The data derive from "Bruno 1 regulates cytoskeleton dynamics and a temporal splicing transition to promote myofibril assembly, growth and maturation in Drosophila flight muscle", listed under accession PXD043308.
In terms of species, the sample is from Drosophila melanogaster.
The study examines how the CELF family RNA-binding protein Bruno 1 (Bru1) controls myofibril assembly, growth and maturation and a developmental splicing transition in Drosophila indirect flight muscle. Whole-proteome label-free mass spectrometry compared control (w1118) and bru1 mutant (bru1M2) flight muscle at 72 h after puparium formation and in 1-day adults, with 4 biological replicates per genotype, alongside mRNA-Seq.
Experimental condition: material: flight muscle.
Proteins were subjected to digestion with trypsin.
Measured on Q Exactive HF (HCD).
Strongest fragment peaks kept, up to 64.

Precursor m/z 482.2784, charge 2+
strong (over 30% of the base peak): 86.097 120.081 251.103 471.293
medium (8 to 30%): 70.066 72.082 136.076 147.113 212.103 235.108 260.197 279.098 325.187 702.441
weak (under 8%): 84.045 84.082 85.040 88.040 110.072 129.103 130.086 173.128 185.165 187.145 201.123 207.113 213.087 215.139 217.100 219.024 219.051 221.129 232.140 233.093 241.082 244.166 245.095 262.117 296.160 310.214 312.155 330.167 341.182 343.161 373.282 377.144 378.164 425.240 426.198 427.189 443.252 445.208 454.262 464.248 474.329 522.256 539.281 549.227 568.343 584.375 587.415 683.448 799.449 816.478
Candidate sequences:
- FNDLTLIK | firm, 99%
Chemical formula: C45H74N10O13
Monoisotopic mass: 962.5437 Da
Mass error: -1.5 ppm
Explained intensity: 47%
Cleavages seen: 7 of 7
Ion assignments: [(120.081, "Imm-F"), (86.097, "Imm-L/I"), (147.113, "y1"), (260.197, "y2"), (702.441, "y6"), (129.103, "y1-H2O"), (130.086, "y1-NH3"), (474.329, "y4"), (84.082, "Imm-K-NH3"), (816.478, "y7"), (245.095, "b2-NH3"), (215.139, "LT internal"), (262.117, "b2"), (373.282, "y3"), (330.167, "DLT internal"), (312.155, "DLT-H2O internal"), (587.415, "y5"), (443.252, "DLTL internal"), (88.040, "Imm-D"), (377.144, "b3"), (187.145, "LT-CO internal"), (343.161, "NDL internal")]
Likely interfering peptide: DYVIPNLK [z=2] - b2 279.098, b3 378.164, y4 471.293, y5 584.375, y6 683.448